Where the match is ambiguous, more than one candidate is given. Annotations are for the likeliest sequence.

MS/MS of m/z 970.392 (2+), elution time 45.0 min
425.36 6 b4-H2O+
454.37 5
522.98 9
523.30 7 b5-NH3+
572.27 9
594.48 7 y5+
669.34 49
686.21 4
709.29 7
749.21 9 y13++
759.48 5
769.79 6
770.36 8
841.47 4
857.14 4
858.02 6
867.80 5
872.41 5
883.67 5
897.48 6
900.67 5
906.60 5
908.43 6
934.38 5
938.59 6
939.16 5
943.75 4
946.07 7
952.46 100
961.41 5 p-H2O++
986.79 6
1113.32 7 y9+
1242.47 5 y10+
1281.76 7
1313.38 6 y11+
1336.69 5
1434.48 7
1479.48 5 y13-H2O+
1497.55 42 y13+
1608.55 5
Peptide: ILSEPSAEDDEC(cam)DM(ox)QGK
Confidence: secure
Modified residues: carbamidomethylation on C12 and oxidation on M14
Explained intensity: 25%
Bond coverage: 5 of 16
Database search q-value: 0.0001
Source protein: fructose-bisphosphatase (AB1Y20_004651, A0AB34IX64)
Organism: Prymnesium parvum

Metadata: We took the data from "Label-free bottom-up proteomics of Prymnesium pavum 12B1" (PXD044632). The sample under study is from Prymnesium parvum. Experimental condition: strain: 12B1; material: lyophilized cell pellet; extract: tryptic peptides (urea/SDS lysate). The digestion used trypsin. The peptide ions were fragmented by CID; the mass spectrometer was Orbitrap Fusion. The fragment scans are low resolution (about ±0.5 m/z).